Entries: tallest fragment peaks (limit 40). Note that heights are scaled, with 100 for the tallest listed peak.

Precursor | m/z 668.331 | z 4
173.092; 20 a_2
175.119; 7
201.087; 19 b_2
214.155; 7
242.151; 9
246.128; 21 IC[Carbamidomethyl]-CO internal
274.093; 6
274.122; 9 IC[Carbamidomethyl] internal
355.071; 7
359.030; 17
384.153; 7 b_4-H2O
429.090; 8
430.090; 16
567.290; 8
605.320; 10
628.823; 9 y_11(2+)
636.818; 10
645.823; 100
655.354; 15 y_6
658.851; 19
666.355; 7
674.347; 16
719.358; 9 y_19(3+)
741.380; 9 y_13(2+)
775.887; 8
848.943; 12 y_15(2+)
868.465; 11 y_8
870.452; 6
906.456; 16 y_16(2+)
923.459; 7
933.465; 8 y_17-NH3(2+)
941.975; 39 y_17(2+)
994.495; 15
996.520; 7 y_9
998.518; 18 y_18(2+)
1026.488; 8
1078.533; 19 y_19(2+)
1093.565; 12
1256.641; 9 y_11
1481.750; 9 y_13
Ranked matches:
1) AENSIC[Carbamidomethyl]IADSKPQPYQNVTNHVGK (confidence 90%)
Chemical formula: C113H180N34O39S
Share of listed intensity explained: 47%
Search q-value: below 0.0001
From protein: Wings apart-like protein homolog (Wapl, A0A8C2QMA5)
Residues: 907-930
Protein's organism: Cricetulus griseus
Precursor neutral mass: 2669.295 Da
Likely co-fragmented peptide: QLVAEQVTYQR/2 at m/z 667.86, with y_1 175.119, b_2 242.151, y_4 567.290, y_5 666.355, y_7 923.459, y_8 994.495, y_9 1093.565

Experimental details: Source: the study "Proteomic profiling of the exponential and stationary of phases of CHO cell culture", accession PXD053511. The sample originates from Cricetulus griseus. Cells treated briefly with cycloheximide, pelleted, RIPA lysis with sonication, semi-automated SP3 tryptic digestion; nano-LC C18 (50 cm PepMap) 140 min gradient, Orbitrap Eclipse positive-mode DDA with HCD, Orbitrap MS2. Sample conditions: strain: CHO-K1GS (non-antibody producing); material: cell pellet; medium: CD FortiCHO with 4 mM L-glutamine; treatment: cycloheximide before harvest; dose: 100 µg/ml for 5 min; time: 96 h (exponential phase). Proteins were cut into peptides with trypsin. MS/MS on Orbitrap Eclipse, fragmentation by HCD.